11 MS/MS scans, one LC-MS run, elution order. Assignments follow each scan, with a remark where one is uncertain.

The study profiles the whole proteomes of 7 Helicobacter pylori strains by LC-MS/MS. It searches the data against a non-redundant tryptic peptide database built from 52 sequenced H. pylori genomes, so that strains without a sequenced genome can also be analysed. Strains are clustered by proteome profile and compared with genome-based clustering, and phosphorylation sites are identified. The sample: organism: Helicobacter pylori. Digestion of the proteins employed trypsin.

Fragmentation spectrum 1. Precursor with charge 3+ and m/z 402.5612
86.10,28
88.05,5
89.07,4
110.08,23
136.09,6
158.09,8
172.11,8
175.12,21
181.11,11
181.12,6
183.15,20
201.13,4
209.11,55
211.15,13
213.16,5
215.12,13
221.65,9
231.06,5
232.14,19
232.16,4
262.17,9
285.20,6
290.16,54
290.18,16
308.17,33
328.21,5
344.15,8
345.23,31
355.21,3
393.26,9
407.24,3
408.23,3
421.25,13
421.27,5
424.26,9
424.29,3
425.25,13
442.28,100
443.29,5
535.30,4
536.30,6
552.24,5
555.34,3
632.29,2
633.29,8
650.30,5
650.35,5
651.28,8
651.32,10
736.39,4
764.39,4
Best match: HAVIN[Deamidated]DLPLGR [0.55] / HAVINDLPLGR selected as M+1 [0.45]
The extra dalton could be deamidation or an isotope peak.
Labelled peaks for the leading candidate: y1 at 175.12, y2 at 232.14, y3 at 345.23, y4 at 442.28, y4^2 at 221.65, b2 at 209.11, b3 at 308.17, b4 at 421.25, b5 at 536.30, b6 at 651.32, b7 at 764.39, y1-NH3 at 158.09, y2-NH3 at 215.12, y3-NH3 at 328.21, y4-NH3 at 425.25, b3-H2O at 290.16, b6-H2O at 633.29, a1 at 110.08, a2 at 181.11, internal LP-CO at 183.15, internal LP at 211.15, internal VI at 213.16, internal N[Deamidated]D at 231.06, internal IN[Deamidated]D at 344.15, y4 M+1 at 443.29

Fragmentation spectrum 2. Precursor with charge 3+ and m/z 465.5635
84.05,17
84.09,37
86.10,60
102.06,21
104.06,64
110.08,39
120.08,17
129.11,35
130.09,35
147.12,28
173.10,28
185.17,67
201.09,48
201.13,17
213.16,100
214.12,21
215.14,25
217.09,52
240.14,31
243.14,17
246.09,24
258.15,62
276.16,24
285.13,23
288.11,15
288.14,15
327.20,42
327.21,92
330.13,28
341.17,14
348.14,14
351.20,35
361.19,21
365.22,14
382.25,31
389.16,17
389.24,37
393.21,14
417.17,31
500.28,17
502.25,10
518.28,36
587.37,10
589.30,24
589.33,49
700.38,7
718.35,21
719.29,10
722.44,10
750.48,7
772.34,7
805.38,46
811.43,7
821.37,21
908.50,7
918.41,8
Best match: IVNMMSEAEIEK selected as M+1 [0.98]
Order not shown by the fragments: I1-V2
Labelled peaks: y1 at 147.12, y2 at 276.16, y3 at 389.24, y4 at 518.28, y5 at 589.33, y6 at 718.35, b2 at 213.16, b3 at 327.20, b5 at 589.30, b7 at 805.38, y1-NH3 at 130.09, y2-H2O at 258.15, y4-H2O at 500.28, y6-H2O at 700.38, y8-H2O at 918.41, a2 at 185.17, internal EAE at 330.13, internal SEAE at 417.17, imm L/I at 86.10, imm M at 104.06

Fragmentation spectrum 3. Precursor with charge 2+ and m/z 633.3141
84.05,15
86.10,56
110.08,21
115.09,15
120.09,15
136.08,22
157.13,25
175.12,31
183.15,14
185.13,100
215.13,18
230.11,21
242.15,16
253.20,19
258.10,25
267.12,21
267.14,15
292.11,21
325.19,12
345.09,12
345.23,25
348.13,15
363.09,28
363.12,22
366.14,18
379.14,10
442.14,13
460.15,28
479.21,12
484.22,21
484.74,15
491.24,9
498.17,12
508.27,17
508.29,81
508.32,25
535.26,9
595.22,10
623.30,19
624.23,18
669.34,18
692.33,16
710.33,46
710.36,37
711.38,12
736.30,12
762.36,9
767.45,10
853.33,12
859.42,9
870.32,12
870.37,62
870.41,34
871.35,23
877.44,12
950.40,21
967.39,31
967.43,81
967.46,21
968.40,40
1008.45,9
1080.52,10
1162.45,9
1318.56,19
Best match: IALPC[Carbamidomethyl]SDYIGR selected as M+1 [0.99]
Order not shown by the fragments: I1-A2, I9-G10
Labelled peaks: y1 at 175.12, y3 at 345.23, y4 at 508.29, y5 at 623.30, y6 at 710.36, y7 at 870.37, y8 at 967.43, y8^2 at 484.22, y9 at 1080.52, b2 at 185.13, y6-H2O at 692.33, y7-NH3 at 853.33, y8-NH3 at 950.40, a2 at 157.13, internal SDY at 366.14, internal PC[Carbamidomethyl]SD at 460.15, internal PC[Carbamidomethyl]SDYI at 736.30

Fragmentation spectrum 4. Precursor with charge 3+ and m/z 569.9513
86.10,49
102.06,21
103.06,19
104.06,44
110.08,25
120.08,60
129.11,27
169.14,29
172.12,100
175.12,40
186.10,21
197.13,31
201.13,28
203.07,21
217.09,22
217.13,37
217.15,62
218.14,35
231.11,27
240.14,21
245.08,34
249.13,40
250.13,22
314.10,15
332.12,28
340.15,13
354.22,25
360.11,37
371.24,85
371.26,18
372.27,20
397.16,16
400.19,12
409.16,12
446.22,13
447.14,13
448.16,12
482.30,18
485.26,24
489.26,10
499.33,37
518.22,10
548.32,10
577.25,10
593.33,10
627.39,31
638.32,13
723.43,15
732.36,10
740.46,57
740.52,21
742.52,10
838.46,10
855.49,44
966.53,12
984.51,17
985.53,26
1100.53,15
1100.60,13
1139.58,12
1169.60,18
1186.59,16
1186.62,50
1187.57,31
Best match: MIEFSDEDLQKPVR selected as M+1 [0.99]
Order not shown by the fragments: M1-F4, S5-D6, P12-V13
Labelled peaks: y1 at 175.12, y3 at 371.24, y4 at 499.33, y5 at 627.39, y6 at 740.46, y7 at 855.49, y8 at 984.51, y10 at 1186.62, y3-NH3 at 354.22, y4-NH3 at 482.30, y6-NH3 at 723.43, y7-NH3 at 838.46, y8-H2O at 966.53, y10-NH3 at 1169.60, a2 at 217.13, internal SDED at 447.14

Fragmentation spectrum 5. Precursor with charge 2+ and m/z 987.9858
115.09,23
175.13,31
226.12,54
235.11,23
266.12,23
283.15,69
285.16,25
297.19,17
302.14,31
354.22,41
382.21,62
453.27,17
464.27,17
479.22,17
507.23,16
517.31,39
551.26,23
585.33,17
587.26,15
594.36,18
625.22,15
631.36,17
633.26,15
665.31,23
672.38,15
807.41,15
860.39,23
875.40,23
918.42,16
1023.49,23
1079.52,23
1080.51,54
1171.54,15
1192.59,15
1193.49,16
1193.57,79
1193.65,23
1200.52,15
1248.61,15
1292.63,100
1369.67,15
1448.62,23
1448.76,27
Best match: SVDPQGVVIGYNN[Deamidated]NQTLR [0.45] / SVDPQGVVIGYNNN[Deamidated]QTLR [0.35] / SVDPQGVVIGYN[Deamidated]NNQTLR [0.15]
The fragments leave the site open.
Labelled peaks for the leading candidate: y1 at 175.13, y4 at 517.31, y5 at 631.36, y7 at 860.39, y8 at 1023.49, y9 at 1080.51, y10 at 1193.57, y11 at 1292.63, y13 at 1448.76, b3 at 302.14, b7-H2O at 665.31, internal QGV at 285.16, internal PQGV at 382.21, internal PQGVVI at 594.36

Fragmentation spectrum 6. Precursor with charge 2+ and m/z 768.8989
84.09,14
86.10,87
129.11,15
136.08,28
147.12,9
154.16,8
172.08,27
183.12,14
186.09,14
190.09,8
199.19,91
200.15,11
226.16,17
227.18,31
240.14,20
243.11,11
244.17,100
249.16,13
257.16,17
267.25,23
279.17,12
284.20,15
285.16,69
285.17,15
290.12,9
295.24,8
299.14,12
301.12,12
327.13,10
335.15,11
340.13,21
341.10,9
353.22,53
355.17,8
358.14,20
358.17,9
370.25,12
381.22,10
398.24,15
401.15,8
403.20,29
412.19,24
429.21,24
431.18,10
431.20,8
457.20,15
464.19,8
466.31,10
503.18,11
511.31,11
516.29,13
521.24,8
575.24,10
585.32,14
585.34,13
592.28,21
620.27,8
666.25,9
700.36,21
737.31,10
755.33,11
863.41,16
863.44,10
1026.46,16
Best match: LLGNLYYN[Deamidated]GQGVPK [0.98]
Mass error: -9.8 ppm; Order not shown by the fragments: G9-V12, P13-K14
Labelled peaks: y2 at 244.17, y6 at 585.34, y7 at 700.36, y8 at 863.44, y9 at 1026.46, b2 at 227.18, b3 at 284.20, b4 at 398.24, b5 at 511.31, y1-H2O at 129.11, y2-H2O at 226.16, b4-NH3 at 381.22, a2 at 199.19, a4 at 370.25, internal GQG at 243.11, internal LGN at 285.16, internal N[Deamidated]GQ at 301.12, internal N[Deamidated]GQG at 358.14

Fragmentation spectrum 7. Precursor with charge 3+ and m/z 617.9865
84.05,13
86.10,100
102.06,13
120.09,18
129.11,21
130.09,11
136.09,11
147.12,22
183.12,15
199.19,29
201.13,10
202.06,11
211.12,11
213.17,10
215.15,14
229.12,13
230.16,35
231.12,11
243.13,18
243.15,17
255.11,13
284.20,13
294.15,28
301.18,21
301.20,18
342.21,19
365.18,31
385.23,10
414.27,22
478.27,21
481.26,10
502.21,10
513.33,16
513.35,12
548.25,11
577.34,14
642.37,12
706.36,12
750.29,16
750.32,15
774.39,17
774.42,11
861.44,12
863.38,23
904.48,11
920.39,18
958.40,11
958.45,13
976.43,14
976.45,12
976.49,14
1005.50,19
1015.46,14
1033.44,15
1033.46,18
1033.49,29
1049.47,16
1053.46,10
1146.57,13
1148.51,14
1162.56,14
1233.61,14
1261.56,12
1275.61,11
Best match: IIDRFESN[Deamidated]GLEVIAM[Oxidation]K [0.98]
Mass error: -3.8 ppm; Order not shown by the fragments: I1-D3, R4-E6, M15-K16
Labelled peaks: y2 at 294.15, y3 at 365.18, y4 at 478.27, y5 at 577.34, y6 at 706.36, b3 at 342.21, b6 at 774.42, b7 at 861.44, b8 at 976.49, b9 at 1033.49, b10 at 1146.57, b11 at 1275.61, y3-CH4SO at 301.18, y4-CH4SO at 414.27, y4-NH3^2 at 231.12, b4-NH3 at 481.26, b8-H2O at 958.45, b9-H2O at 1015.46, a2 at 199.19, a9 at 1005.50, internal VIA at 284.20, internal DRFE at 548.25

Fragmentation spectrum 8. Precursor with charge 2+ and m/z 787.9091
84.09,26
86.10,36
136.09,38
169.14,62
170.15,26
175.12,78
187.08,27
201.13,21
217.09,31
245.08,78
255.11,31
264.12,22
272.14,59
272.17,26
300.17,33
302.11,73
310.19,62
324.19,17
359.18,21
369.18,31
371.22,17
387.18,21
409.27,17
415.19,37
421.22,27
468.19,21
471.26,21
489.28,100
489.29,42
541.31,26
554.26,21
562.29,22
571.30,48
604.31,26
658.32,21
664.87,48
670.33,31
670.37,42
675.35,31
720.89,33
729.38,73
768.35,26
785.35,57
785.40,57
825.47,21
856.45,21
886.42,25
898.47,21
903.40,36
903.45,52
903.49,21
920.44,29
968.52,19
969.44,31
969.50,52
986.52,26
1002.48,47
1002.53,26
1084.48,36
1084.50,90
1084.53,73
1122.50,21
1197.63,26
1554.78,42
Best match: DEGLRVDIADLSNR selected as M+2 [0.99]
Order not shown by the fragments: S12-N13
Labelled peaks: y1 at 175.12, y4 at 489.28, y5 at 604.31, y6 at 675.35, y8 at 903.45, y9 at 1002.53, y12^2 at 664.87, y13^2 at 729.38, b2 at 245.08, b3 at 302.11, b4 at 415.19, b5 at 571.30, b6 at 670.37, b7 at 785.40, b8 at 898.47, b9 at 969.50, b10 at 1084.53, b11 at 1197.63, y2-NH3 at 272.14, y3-NH3 at 359.18, y4-H2O at 471.26, y6-NH3 at 658.32, y8-NH3 at 886.42, y13-NH3^2 at 720.89, b5-NH3 at 554.26, b7-NH3 at 768.35, a2 at 217.09, internal EG at 187.08, internal LS at 201.13

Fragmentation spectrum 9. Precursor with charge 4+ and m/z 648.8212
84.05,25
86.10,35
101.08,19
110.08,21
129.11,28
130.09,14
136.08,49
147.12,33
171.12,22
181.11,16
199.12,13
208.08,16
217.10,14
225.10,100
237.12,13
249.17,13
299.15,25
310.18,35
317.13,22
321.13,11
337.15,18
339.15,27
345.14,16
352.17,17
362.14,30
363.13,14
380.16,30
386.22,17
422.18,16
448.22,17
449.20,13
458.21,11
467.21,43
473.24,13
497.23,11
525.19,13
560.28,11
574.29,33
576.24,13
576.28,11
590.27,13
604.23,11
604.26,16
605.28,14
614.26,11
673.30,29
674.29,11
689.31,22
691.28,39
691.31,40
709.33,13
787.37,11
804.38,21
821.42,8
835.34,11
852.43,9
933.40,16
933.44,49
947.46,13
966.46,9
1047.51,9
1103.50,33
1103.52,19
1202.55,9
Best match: SHNQHSIEIGVQVPTIYN[Deamidated]TYYK [0.85] / SHNQHSIEIGVQVPTIYNTYYK selected as M+1 [0.05]
The extra dalton could be deamidation or an isotope peak.
Mass error: -3.8 ppm; Order not shown by the fragments: S1-H2, I9-G10, Q12-Y17, Y21-K22
Labelled peaks for the leading candidate: y2 at 310.18, y3 at 473.24, y3^2 at 237.12, y4 at 574.29, y5 at 689.31, b2 at 225.10, b3 at 339.15, b4 at 467.21, b5 at 604.26, b6 at 691.28, b7 at 804.38, b8 at 933.40, b10 at 1103.52, b11 at 1202.55, y6-NH3 at 835.34, y7-H2O at 947.46, y14-H2O^2 at 821.42, b3-H2O at 321.13, b4-H2O at 449.20, b6-H2O at 673.30, b6-NH3 at 674.29, b6-H2O^2 at 337.15, b7-NH3 at 787.37, b8-H2O^2 at 458.21

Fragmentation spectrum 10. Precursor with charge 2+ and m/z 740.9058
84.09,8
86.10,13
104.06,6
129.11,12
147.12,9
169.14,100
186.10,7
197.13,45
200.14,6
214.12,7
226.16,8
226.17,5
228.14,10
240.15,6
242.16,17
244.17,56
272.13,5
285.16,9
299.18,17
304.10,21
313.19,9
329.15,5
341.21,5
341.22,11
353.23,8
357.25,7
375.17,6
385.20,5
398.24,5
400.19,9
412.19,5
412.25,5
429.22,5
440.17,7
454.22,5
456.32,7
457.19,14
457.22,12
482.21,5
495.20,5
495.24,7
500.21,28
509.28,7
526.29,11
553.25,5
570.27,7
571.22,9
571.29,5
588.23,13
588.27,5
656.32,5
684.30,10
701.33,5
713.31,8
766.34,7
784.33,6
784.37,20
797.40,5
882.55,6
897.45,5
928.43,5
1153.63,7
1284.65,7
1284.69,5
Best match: PVMGDVNAIQVLPK [0.99]
Mass error: -10.0 ppm; Order not shown by the fragments: P1-V2
Labelled peaks: y1 at 147.12, y2 at 244.17, y3 at 357.25, y4 at 456.32, y8 at 882.55, y11 at 1153.63, y12 at 1284.69, b2 at 197.13, b4 at 385.20, b5 at 500.21, b7 at 713.31, b8 at 784.37, b9 at 897.45, y2-H2O at 226.16, b5-H2O at 482.21, b8-H2O at 766.34, a2 at 169.14, internal QV-CO at 200.14, internal VN at 214.12, internal QV at 228.14, internal GDV at 272.13, internal VNA at 285.16, internal NAI at 299.18, internal AIQ at 313.19, internal DVN at 329.15, internal IQV at 341.22, internal VNAI at 398.24, internal DVNA at 400.19, internal AIQV at 412.25

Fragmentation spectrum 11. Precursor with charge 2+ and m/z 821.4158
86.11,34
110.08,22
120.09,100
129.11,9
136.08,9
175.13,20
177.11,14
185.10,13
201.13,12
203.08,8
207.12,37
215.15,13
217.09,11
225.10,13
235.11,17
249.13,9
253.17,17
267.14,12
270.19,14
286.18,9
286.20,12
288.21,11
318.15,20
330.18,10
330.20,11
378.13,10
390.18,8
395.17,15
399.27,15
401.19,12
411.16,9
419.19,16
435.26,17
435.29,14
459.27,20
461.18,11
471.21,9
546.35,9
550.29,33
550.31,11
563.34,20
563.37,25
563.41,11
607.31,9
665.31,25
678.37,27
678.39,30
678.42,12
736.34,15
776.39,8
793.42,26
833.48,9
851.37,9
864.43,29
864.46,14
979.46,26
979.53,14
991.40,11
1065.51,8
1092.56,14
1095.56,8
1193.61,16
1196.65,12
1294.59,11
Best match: LSFTTIDAN[Deamidated]DFLRK [0.99]
Mass error: -14.6 ppm; Order not shown by the fragments: L1-S2, F3-T4, F11-K14
Labelled peaks: y4 at 563.37, y5 at 678.39, y6 at 793.42, y7 at 864.46, y8 at 979.46, y9 at 1092.56, y10 at 1193.61, b2 at 201.13, b5 at 550.29, y2-NH3 at 286.18, y3-NH3 at 399.27, y4-NH3 at 546.35, y6-NH3 at 776.39, b3-H2O at 330.18, internal N[Deamidated]DF at 378.13, imm R at 129.11